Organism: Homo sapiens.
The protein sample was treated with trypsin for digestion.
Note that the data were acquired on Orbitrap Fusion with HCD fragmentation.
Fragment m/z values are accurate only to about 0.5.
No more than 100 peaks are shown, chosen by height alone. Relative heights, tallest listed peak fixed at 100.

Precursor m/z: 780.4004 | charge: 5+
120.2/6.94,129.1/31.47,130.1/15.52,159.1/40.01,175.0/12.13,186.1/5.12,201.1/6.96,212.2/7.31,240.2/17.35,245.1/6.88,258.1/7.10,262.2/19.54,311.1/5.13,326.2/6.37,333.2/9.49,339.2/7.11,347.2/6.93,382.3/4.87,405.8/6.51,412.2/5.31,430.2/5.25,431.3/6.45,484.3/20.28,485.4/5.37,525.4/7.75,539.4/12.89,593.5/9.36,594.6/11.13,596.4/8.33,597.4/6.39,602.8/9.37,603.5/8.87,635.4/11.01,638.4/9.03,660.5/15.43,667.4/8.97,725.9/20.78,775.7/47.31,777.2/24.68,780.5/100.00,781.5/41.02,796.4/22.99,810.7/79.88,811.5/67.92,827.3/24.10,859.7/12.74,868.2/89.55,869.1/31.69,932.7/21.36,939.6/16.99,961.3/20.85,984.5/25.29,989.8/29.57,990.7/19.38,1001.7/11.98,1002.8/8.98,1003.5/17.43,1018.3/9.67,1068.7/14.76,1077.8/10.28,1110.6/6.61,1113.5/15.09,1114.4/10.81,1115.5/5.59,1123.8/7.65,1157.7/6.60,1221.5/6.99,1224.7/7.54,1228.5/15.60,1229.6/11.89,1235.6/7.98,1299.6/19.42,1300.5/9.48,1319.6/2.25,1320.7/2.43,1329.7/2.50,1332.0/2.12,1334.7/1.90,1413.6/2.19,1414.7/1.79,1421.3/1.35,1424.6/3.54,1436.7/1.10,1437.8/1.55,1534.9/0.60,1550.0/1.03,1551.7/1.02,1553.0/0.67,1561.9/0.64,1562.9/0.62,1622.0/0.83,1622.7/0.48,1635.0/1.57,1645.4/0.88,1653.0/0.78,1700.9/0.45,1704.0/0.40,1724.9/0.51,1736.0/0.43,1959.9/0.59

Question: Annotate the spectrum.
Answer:
| m/z | ion |
|---|---|
| 175.0 | y1 +R |
| 484.3 | y4 +PLV |
| 810.7 | y7 +PTK |
| 405.8 | y7^2 |
| 939.6 | y8 +E |
| 1319.6 | y11 +DQH |
| 775.7 | y13^2 +TE |
| 868.2 | y15^2 +NA |
| 961.3 | y16^2 +W |
| 1018.3 | y17^2 +N |
| 1123.8 | y19^2 +PN |
| 258.1 | b2 +KE |
| 412.2 | b4 +PG |
| 525.4 | b5 +L |
| 596.4 | b6 +A |
| 667.4 | b7 +A |
| 796.4 | b8 +E |
| 1110.6 | b12 |
| 1653.0 | b17 |
| 827.3 | b17^2 |
| 932.7 | b19^2 +PN |
| 989.8 | b20^2 +N |
| 240.2 | b2-H2O |
| 1334.7 | b14-NH3 |
| 660.5 | y11^2 or b20^3 |
| 159.1 | imm. W |
| 485.4 | y4 isotope |

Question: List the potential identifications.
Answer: KEPGLAAEVGSALKAETPNNWNATEDQHEPTKPLVR 0.99

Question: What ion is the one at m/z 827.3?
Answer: At m/z 827.3 the ion is b17^2, which denotes the first 17 residues (KEPGLAAEVGSALKAET), charge 2+.

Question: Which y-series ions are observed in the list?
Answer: y1, y4, y7, y8, y11, y13, y15, y16, y17 and y19.

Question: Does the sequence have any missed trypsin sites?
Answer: Number missed: 2, directly after K1 and K14.

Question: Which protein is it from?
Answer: Paraneoplastic antigen-like protein 8A (PNMA8A, Q86V59), residues 198 to 233.